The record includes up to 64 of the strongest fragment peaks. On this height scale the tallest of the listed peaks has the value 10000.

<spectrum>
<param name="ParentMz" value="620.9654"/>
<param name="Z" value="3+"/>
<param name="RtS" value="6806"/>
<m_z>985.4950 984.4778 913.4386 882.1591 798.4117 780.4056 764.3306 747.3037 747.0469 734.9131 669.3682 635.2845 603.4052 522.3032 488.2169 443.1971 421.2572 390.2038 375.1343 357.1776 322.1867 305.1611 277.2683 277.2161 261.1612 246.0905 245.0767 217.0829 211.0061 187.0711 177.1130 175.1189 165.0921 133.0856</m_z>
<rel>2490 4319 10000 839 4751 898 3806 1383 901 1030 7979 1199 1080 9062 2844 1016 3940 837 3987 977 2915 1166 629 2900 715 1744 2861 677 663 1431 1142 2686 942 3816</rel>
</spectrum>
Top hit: MNELFEIADEFTVFR
Certainty: confident
Other contenders: none close
Modifications: none | Molecular formula: C85H125N19O26S | Backbone bonds with an ion: 13 of 14 | Species: Paracoccus denitrificans | Observed mass: 1859.874 Da | Residues the ladder does not order: M1-N2
Fragment annotation:
175.1189  y1
187.0711  AD internal
217.0829  DE-CO internal
245.0767  DE internal
246.0905  b2
261.1612  LF internal
305.1611  y2-NH3
322.1867  y2
357.1776  NEL internal
375.1343  b3
390.2038  ELF internal
421.2572  y3
488.2169  b4
522.3032  y4
635.2845  b5
669.3682  y5
747.3037  b6-NH3
764.3306  b6
780.4056  y6-H2O
798.4117  y6
913.4386  y7
984.4778  y8

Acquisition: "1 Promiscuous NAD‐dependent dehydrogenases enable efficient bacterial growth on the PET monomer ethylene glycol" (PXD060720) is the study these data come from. Sample origin: Paracoccus denitrificans SD1. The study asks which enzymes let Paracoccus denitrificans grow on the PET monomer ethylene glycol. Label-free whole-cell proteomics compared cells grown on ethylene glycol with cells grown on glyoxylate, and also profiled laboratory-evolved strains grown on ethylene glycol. The enzyme used for digestion was trypsin. The spectra come from Orbitrap Exploris 480, and fragmentation was by HCD.